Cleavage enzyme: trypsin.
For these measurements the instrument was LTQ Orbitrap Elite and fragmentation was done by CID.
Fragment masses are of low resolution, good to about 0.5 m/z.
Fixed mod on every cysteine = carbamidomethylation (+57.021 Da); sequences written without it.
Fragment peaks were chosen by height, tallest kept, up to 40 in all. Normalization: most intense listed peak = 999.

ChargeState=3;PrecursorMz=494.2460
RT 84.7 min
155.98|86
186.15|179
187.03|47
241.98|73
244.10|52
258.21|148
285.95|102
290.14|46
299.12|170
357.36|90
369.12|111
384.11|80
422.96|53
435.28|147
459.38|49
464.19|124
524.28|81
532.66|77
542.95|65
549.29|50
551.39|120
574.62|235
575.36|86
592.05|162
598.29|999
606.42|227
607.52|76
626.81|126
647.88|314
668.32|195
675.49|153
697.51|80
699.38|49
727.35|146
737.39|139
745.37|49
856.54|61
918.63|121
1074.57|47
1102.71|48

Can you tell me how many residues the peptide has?
It contains 12 residues.

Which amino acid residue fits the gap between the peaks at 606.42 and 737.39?
The spacing of 130.97 matches methionine (M), whose residue mass is 131.04.

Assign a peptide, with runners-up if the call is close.
1) WVMVPMMSLHHL	99%

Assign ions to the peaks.
598.29 -> y10^2 | 647.88 -> y11^2 | 606.42 -> y5 | 675.49 -> b11^2 | 258.21 -> a2 | 737.39 -> y6 | 369.12 -> y6^2 | 285.95 -> b2 | 532.66 -> y9^2 | 607.52 -> y5 iso1